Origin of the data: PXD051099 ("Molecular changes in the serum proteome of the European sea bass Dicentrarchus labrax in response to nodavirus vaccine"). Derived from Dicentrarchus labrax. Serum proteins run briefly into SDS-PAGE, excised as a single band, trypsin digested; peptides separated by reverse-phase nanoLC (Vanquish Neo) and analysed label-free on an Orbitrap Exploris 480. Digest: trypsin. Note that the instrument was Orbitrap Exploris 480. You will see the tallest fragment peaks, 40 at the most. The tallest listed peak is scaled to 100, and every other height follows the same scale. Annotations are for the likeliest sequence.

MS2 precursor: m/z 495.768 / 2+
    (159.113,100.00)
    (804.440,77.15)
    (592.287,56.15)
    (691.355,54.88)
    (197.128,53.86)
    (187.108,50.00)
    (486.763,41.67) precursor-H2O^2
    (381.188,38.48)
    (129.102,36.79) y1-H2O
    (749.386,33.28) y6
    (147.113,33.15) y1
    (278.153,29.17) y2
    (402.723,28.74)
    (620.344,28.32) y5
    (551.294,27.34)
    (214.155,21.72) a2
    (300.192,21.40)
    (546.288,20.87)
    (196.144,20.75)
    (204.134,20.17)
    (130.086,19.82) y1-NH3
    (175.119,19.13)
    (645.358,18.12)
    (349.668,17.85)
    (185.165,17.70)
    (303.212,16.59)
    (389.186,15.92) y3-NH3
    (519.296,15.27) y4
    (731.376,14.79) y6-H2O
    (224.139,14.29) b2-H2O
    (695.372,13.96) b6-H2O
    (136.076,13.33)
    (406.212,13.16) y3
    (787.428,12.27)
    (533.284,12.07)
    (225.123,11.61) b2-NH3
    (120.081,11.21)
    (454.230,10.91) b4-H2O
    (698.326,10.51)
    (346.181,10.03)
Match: QLETLQMK
ID confidence: 0.99
Modified residues: none
Chemical formula: C42H75N11O14S
Calculated mass: 989.5216 Da
Bond coverage: 6 of 7
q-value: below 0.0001
Source protein: LRRCT domain-containing protein (A0A8P4KES8)
Residues: 153-160
Protein's organism: Dicentrarchus labrax
Measured neutral mass: 989.521 Da
Order not shown by the fragments: Q1-L2
Probable co-eluting peptide: AHGATIM(+15.99)AAVGDAVGK (3+, m/z 495.59): 204.13: y2, 546.29: y6, 551.29: b6, 645.36: y7, 698.33: b7, 787.43: y9